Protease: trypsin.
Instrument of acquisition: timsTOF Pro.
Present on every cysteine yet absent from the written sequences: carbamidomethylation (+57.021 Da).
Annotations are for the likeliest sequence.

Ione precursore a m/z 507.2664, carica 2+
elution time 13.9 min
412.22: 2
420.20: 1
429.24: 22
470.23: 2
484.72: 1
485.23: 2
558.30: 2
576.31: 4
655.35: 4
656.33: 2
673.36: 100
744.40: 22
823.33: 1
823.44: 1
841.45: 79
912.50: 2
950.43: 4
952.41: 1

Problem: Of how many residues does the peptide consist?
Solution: The peptide has 10 residues.

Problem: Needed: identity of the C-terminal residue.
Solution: That is lysine (K).

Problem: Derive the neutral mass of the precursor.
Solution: The m/z less the proton mass (1.00728), all multiplied by 2, is 1012.518 Da.

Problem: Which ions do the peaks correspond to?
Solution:
ion	m/z
y6	673.36
y8	841.45
y4	429.24
y7	744.40
y5	576.31
internal PFPQ	470.23
y6-NH3	656.33

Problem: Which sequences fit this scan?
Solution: TAPAPFPQGK, probability 99%

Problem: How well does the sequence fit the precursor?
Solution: Error in ppm: -15.7 (calculated m/z 507.2744).

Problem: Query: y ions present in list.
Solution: y4, y5, y6, y7 and y8.